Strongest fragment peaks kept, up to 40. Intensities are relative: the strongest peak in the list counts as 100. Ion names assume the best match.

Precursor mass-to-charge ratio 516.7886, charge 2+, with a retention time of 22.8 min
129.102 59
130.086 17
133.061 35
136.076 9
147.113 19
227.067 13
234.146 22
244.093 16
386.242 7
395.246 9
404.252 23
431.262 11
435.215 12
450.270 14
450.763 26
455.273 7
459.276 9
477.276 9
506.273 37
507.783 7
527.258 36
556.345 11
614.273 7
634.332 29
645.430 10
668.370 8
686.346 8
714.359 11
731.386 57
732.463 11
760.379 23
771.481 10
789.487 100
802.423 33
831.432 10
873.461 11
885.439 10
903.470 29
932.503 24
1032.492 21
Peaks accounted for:
147.113	y1 +K
234.146	y2 +S
404.252	y4 +GL
645.430	y6 +KL
732.463	y7 +S
789.487	y8 +G
395.246	y8 2+
459.276	y9 2+ +Q
244.093	b2 +DQ
686.346	b7
129.102	y1-H2O
130.086	y1-NH3
386.242	y4-H2O
771.481	y8-H2O
450.270	y9-H2O 2+
450.763	y9-NH3 2+
227.067	b2-NH3
507.783	prec-H2O 2+
Leading candidate: DQGSKLGLSK - almost certain
Chemical formula: C43H77N13O16
Calculated mass: 1031.5611 Da
Precursor error: +1.5 ppm
Species: Homo sapiens
Neutral mass: 1031.563 Da

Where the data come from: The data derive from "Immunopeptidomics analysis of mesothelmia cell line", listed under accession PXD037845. Source species: Homo sapiens. Cryomilled cells lysed in IGEPAL buffer; HLA-I complexes captured with W6/32 antibody, eluted with 10% acetic acid, RP-HPLC fractionated into 48 fractions concatenated to 10; nanoLC C18 Orbitrap Fusion DDA, HCD, no enzyme. No enzymatic digestion preceded the measurement of these peptides. Instrument used: Orbitrap Fusion.